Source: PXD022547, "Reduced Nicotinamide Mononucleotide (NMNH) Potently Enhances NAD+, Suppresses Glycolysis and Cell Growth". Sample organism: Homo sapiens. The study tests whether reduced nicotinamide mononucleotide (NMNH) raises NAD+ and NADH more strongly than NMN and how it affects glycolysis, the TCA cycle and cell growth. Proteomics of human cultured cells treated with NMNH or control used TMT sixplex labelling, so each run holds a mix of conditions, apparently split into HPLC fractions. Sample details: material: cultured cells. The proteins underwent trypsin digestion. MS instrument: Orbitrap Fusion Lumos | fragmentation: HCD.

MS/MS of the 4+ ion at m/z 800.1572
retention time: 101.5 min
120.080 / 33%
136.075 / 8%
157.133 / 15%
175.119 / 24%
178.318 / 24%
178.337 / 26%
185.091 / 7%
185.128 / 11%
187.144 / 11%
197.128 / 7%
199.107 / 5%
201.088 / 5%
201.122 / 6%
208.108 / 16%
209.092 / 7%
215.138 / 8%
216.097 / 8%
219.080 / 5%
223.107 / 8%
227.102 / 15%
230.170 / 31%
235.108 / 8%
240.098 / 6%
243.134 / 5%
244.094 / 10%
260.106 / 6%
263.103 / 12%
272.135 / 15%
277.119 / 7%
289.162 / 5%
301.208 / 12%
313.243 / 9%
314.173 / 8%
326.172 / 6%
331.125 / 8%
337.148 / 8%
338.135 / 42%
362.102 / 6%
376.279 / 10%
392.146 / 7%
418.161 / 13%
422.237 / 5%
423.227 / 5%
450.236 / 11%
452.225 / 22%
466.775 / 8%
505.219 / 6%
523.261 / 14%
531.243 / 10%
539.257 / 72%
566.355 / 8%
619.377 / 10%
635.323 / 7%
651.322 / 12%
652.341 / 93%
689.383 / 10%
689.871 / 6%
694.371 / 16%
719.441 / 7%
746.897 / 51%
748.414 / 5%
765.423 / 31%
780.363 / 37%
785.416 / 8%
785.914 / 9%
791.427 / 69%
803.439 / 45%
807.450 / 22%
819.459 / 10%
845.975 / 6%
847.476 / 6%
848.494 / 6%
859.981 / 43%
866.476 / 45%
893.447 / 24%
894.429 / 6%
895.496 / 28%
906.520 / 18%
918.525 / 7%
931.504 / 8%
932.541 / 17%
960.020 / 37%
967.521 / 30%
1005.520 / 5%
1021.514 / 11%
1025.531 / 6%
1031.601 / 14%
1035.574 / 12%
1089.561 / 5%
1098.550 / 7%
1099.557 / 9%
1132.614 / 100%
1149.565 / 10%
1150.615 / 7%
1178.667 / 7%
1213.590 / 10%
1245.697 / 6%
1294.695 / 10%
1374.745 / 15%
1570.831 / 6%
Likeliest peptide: IAENFK[TMT6plex]VFDFELSSQDMTTLLSYNR - high, 99%
Modifications: a TMT 6/10/11-plex tag on K6
Formula: C141[13C]4H222N33[15N]O45S
Calculated monoisotopic mass: 3196.5954 Da
Precursor mass error: +1.4 ppm
Intensity explained: 35%
Cleavages seen: 16 of 24
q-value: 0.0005
Protein match: Aldo-keto reductase family 1 member B1 (AKR1B1, P15121)
Organism: Homo sapiens
Stretches of unproven order: I1-A2, N4-K6, D9-E11, L12-Q15
Peak assignments: 175.119 -> y1 | 289.162 -> y2 | 452.225 -> y3 | 539.257 -> y4 | 652.341 -> y5 | 765.423 -> y6 | 866.476 -> y7 | 967.521 -> y8 | 1098.550 -> y9 | 1213.590 -> y10 | 185.128 -> b2 | 314.173 -> b3 | 932.541 -> b6 | 466.775 -> b6^2 | 1031.601 -> b7 | 1178.667 -> b8 | 785.416 -> b11^2 | 272.135 -> y2-NH3 | 635.323 -> y5-NH3 | 157.133 -> a2 | 331.125 -> int(SQD) | 392.146 -> int(DFE) | 619.377 -> int(NFK[TMT6plex]) | 748.414 -> int(ENFK[TMT6plex]) | 120.080 -> imm F | 136.075 -> imm Y | 230.170 -> whole tag | 785.914 -> b11^2 M+1 | 1099.557 -> y9 M+1